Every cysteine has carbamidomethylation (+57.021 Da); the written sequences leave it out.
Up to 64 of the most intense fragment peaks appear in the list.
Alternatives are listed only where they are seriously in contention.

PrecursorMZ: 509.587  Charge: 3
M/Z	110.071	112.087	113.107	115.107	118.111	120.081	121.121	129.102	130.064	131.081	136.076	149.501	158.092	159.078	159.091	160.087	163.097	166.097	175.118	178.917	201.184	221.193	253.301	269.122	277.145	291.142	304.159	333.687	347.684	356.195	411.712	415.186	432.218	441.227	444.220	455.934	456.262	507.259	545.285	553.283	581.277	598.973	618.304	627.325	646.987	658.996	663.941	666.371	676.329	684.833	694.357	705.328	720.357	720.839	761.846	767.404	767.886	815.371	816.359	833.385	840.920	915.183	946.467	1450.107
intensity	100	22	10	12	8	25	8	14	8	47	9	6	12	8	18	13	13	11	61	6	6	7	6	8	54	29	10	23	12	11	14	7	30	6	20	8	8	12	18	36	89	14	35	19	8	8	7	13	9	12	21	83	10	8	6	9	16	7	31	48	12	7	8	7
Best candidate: SADK[Acetyl]HLQSWQER
Confidence: 85%
Next best: none
Calculated mass: 1525.7274 Da
Explained intensity: 61%
Cleavages seen: 10 of 11
Measured neutral mass: 1525.739 Da
Marked peaks: 110.071: H immonium | 581.277: b5 | 705.328: y5 | 175.118: y1 | 833.385: y6 | 131.081: a2 | 618.304: y4 | 816.359: y6-NH3 | 432.218: y3 | 291.142: b5++ | 112.087: R-NH3 immonium | 694.357: b6 | 627.325: y9++ | 159.091: W immonium | 411.712: b7++ | 158.092: y1-NH3 | 347.684: b6++ | 684.833: y10++ | 720.357: y11++ | 304.159: y2 | 676.329: b6-H2O | 159.078: b2 | 946.467: y7 | 815.371: y6-H2O | 415.186: y3-NH3

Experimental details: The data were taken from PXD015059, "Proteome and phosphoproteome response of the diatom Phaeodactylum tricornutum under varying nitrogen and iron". Sample details: organism: Phaeodactylum tricornutum; material: cells. The peptides result from digestion with trypsin. Spectra from LTQ Orbitrap Velos.